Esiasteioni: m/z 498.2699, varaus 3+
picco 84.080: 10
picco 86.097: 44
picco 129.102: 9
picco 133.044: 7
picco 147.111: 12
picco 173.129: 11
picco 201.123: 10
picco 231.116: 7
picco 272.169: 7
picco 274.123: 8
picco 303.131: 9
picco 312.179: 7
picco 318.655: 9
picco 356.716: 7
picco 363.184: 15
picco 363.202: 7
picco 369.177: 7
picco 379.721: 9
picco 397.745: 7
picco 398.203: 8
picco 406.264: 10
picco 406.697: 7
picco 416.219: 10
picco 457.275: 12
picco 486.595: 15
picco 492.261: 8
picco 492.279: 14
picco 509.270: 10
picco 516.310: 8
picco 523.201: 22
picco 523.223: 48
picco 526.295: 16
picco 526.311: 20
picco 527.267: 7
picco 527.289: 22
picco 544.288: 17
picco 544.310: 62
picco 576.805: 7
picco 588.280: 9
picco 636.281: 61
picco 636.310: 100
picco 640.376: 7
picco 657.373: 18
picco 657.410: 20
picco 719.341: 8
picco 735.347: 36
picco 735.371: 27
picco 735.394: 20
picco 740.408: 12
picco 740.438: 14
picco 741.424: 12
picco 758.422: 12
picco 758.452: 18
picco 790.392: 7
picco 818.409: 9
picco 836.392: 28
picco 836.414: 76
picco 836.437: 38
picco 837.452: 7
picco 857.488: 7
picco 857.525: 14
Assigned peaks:
* 147.111 = y1 +K
* 363.184 = y3 +SE
* 523.223 = y4 +C[Carbamidomethyl]
* 636.310 = y5 +L
* 318.655 = y5^2
* 735.371 = y6 +V
* 836.414 = y7 +T
* 457.275 = b4
* 544.310 = b5 +S
* 758.452 = b7 +LT
* 379.721 = b7^2
* 857.525 = b8 +V
* 129.102 = y1-18
* 818.409 = y7-18
* 526.295 = b5-18
* 527.289 = b5-17
* 640.376 = b6-17
* 740.438 = b7-18
* 741.424 = b7-17
* 492.261 = precursor-18^3
* 173.129 = int SL-28
* 201.123 = int SL
* 274.123 = int LC[Carbamidomethyl]
* 303.131 = int TNS
* 84.080 = Imm-K-17
* 86.097 = Imm-L/I
* 133.044 = Imm-C(cam)
Best hit: KITNSLTVLC[Carbamidomethyl]SEK
Estimated probability: 99%
Next best: none close
Modifications: carbamidomethylation on C10; Chemical formula: C63H113N17O22S; Mass error: -5.9 ppm; Explained intensity: 55%; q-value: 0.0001; Source protein: Eukaryotic translation initiation factor 3 subunit J (EIF3J, O75822); Order taken from the database: K1-N4, S11-E12

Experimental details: The sample derives from Homo sapiens. Recorded for this sample: strain: 414C2 induced pluripotent stem cell line; material: cells. Digestion was done with trypsin. Acquired on TripleTOF 5600.